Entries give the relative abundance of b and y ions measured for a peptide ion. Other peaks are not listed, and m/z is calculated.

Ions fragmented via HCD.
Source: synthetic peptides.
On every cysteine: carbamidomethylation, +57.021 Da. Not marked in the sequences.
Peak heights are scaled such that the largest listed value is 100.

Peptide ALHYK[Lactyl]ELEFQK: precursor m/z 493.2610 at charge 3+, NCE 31
138.089	2	y2++
147.113	100	y1
185.128	3	b2
211.624	1	y3++
243.129	20	b4++
275.171	9	y2
322.187	33	b3
332.687	1	y5++
343.187	9	b5++
397.208	3	y6++
407.708	18	b6++
422.240	25	y3
464.250	8	b7++
497.266	1	y7++
551.282	43	y4
578.798	1	y8++
647.327	4	y9++
664.366	16	y5
685.367	17	b5
703.869	1	y10++
793.409	8	y6
814.409	34	b6
927.493	4	b7
993.525	1	y7
1056.536	5	b8
1156.589	2	y8
1203.604	1	b9

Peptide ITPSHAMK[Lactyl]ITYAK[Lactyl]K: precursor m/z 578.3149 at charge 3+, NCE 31
147.113	30	y1
215.139	71	b2
291.168	4	y4++
341.692	3	y5++
347.229	23	y2
398.234	2	y6++
399.224	3	b4
418.266	20	y3
469.742	10	b8++
498.292	10	y7++
536.283	3	b5
563.812	1	y8++
581.329	41	y4
599.331	1	y9++
667.860	26	y10++
682.377	44	y5
711.376	16	y11++
759.903	100	y12++
795.461	21	y6
810.427	21	y13++
938.476	6	b8
995.577	8	y7
1051.560	1	b9
1126.618	23	y8
1197.655	16	y9
1334.714	2	y10
1421.746	1	y11

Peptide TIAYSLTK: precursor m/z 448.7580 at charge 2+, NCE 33
147.113	100	y1
215.139	76	b2
248.160	70	y2
361.245	12	y3
448.277	28	y4
536.271	14	b5
682.377	83	y6

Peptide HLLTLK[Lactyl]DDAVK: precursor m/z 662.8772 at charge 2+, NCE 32
147.113	91	y1
246.181	9	y2
251.150	100	b2
274.140	1	y5++
317.218	12	y3
364.234	13	b3
389.745	9	b6++
432.245	8	y4
465.282	5	b4
504.772	1	b8++
540.290	7	b9++
547.272	13	y5
578.366	7	b5
747.388	6	y6
778.482	6	b6
860.472	16	y7
893.509	8	b7
961.520	28	y8
1008.536	12	b8
1074.604	85	y9
1079.573	20	b9
1178.642	6	b10
1187.688	17	y10

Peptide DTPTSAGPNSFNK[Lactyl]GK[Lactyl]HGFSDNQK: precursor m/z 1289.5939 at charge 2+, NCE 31
147.113	6	y1
217.082	4	b2
275.171	7	y2
314.135	2	b3
389.214	54	y3
415.182	5	b4
504.241	17	y4
573.251	8	b6
591.273	35	y5
630.273	11	b7
738.342	15	y6
795.363	44	y7
841.369	3	b9
869.413	4	y14++
926.435	4	y15++
928.401	6	b10
932.422	54	y8
974.961	21	y16++
994.461	13	b18++
1003.472	69	y17++
1038.990	32	y18++
1075.469	1	b11
1082.506	22	y19++
1132.538	11	y9
1133.030	1	y20++
1152.512	1	b21++
1181.557	100	y21++
1189.560	33	y10
1216.541	2	b22++
1232.080	43	y22++
1389.628	3	b13
1389.676	11	y11
1503.719	13	y12
1646.766	3	b15
1650.787	5	y13
1737.819	4	y14
1783.825	4	b16
1840.846	3	b17
1851.862	7	y15
1948.915	8	y16
1987.914	2	b18

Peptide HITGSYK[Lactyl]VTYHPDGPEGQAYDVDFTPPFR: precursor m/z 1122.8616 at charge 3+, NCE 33
175.119	98	y1
251.150	100	b2
516.293	36	y4
764.409	32	y6
879.436	17	y7
978.504	32	y8
1004.458	19	y18++
1059.547	41	b9
1093.531	21	y9
1222.610	36	b10
1254.577	38	y22++
1256.595	30	y10
1327.632	26	y11
1455.690	39	y12
1512.712	21	y13
1558.717	42	y27++
1795.829	21	y16

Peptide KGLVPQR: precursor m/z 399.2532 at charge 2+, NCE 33
175.119	28	y1
186.124	4	b2
400.230	100	y3

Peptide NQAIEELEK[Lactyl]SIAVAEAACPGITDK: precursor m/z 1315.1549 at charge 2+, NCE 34
147.113	6	y1
243.109	42	b2
262.140	6	y2
314.146	55	b3
363.187	16	y3
427.230	15	b4
533.293	9	y5
556.273	10	b5
630.346	100	y6
685.315	6	b6
1127.558	6	b9

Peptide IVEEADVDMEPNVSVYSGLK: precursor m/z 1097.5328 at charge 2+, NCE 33
147.113	13	y1
213.160	37	b2
317.218	5	y3
342.202	24	b3
404.250	23	y4
471.245	14	b4
542.282	8	b5
567.314	52	y5
657.309	25	b6
666.382	13	y6
753.414	42	y7
1063.578	100	y10
1192.621	19	y11
1323.661	17	y12
1438.688	38	y13
1537.757	7	y14
1652.784	7	y15